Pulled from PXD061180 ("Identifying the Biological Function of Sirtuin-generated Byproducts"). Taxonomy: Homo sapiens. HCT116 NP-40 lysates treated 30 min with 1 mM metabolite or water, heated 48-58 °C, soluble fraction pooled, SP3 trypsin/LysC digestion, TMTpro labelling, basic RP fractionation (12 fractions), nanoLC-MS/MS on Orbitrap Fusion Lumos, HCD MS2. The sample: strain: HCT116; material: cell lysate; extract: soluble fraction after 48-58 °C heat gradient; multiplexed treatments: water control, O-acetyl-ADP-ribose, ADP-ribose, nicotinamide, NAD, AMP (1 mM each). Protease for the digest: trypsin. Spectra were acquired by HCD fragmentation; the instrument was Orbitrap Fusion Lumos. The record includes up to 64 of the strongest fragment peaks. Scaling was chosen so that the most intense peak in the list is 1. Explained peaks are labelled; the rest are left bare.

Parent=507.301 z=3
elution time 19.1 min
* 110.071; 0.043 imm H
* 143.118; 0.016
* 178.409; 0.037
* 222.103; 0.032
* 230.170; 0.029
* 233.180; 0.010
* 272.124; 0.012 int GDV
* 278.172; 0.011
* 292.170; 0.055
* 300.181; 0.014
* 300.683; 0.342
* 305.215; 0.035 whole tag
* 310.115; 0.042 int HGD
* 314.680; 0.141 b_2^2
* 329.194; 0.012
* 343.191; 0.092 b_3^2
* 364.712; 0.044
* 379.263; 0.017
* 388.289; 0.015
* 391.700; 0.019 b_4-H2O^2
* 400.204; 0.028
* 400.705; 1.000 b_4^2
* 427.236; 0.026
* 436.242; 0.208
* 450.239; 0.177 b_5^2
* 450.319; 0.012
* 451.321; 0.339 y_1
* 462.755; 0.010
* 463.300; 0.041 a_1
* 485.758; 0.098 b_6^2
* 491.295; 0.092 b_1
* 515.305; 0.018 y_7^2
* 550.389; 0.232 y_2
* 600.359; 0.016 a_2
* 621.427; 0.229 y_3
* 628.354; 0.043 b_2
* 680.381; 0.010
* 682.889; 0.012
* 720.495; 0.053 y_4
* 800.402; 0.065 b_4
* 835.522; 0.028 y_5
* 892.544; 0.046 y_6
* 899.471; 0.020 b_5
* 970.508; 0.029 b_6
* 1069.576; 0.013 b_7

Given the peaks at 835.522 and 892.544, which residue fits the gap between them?
Observed difference: 57.022. Matching residue: glycine (G). Residue mass: 57.021.

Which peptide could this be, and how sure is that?
  (tmtpro)-WHGDVAVK(tmtpro) (0.99)

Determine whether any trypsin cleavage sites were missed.
Missed sites: 0.

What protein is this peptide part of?
Serine/threonine-protein kinase A-Raf (ARAF, P10398), residues 329 to 336 (shared; other genes: 2).